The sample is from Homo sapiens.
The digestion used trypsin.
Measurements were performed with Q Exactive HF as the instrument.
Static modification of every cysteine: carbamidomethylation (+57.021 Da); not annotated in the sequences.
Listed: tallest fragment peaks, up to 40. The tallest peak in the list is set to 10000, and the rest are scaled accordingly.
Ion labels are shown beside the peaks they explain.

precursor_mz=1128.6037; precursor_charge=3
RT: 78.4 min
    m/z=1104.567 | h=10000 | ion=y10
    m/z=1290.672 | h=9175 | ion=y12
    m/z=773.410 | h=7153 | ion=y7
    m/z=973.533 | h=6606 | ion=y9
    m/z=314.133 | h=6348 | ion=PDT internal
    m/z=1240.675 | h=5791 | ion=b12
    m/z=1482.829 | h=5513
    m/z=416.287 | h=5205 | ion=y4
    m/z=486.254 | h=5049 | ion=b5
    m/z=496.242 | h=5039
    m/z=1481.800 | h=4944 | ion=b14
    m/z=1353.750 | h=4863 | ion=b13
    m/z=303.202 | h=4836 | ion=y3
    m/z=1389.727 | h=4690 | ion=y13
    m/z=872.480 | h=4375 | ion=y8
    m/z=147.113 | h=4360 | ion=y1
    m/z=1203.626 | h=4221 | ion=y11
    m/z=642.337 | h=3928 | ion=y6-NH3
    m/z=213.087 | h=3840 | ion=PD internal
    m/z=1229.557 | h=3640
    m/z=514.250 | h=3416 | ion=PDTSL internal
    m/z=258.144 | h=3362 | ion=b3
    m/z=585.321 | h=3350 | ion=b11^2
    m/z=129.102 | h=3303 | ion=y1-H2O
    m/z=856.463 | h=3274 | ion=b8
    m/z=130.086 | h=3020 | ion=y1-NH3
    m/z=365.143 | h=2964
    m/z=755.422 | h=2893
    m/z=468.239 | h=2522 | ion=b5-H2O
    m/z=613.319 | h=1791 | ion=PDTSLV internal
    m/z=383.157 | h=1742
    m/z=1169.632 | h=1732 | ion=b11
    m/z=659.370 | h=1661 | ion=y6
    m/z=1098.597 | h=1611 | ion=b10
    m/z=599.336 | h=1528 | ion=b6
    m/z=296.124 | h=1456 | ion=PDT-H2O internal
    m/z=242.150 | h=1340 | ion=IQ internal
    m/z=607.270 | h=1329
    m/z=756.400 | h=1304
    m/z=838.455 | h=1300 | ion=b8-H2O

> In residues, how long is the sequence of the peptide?
The peptide has 32 residues.

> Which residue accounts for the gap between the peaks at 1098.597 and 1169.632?
The two peaks differ by 71.035; this matches alanine (A), residue mass 71.037.

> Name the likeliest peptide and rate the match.
SGIIDLKELEAAIQPDTSLVSVMTVNNEIGVK 99%

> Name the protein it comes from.
Cysteine desulfurase (NFS1, Q9Y697), residues 181 to 212.

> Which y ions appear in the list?
y1, y3, y4, y6, y7, y8, y9, y10, y11, y12 and y13.

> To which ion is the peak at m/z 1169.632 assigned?
At m/z 1169.632: b11, corresponding to the first 11 residues (SGIIDLKELEA), charge 1+.

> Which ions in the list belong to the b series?
b3, b5, b6, b8, b10, b11, b12, b13 and b14.